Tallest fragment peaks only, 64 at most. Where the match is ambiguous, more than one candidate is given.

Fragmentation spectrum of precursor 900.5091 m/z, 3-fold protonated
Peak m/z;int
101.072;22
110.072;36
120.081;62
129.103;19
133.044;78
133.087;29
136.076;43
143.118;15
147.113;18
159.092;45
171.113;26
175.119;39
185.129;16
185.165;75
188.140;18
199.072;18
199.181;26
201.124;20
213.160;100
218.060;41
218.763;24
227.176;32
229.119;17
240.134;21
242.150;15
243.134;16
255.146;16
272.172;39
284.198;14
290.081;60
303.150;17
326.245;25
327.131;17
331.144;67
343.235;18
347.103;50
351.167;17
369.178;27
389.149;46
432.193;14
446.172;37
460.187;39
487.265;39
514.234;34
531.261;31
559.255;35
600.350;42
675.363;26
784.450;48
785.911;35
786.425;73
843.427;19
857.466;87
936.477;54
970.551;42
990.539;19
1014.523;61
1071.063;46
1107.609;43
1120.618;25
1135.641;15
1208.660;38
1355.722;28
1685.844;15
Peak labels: {"immonium Q": 101.072, "immonium H": 110.072, "immonium Y": 136.076, "y1": 175.119, "a2": 185.165, "b2": 213.160, "b3": 326.245, "y6": 784.450, "y9": 1135.641}
Matches: {"LVLAGGPLGLM[Oxidation]QAVLDHTIPYLHVR": 0.60}
Probably mixed in: LGC[Carbamidomethyl]EVLGVSVDSQFTHLAWINTPR, 3+, precursor 900.46. Ions: b2 171.113, y2 272.172, b3 331.144, b4 460.187, y4 487.265, b5 559.255, y5 600.350, y6 786.425, y7 857.466, y8 970.551, y9 1107.609, y10 1208.660, y11 1355.722, y14 1685.844

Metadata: The sample was prepared from Homo sapiens. Recorded for this sample: strain: U2OS; material: cells; treatment: MG132 (proteasome inhibitor); dose: 10 µM; time: 4 h; medium: DMEM with 10% fetal bovine serum; extract: diGly (K-ε-GG) antibody enrichment; fraction: pool P1. Proteins were digested with trypsin. Run on Q Exactive, fragmented with HCD.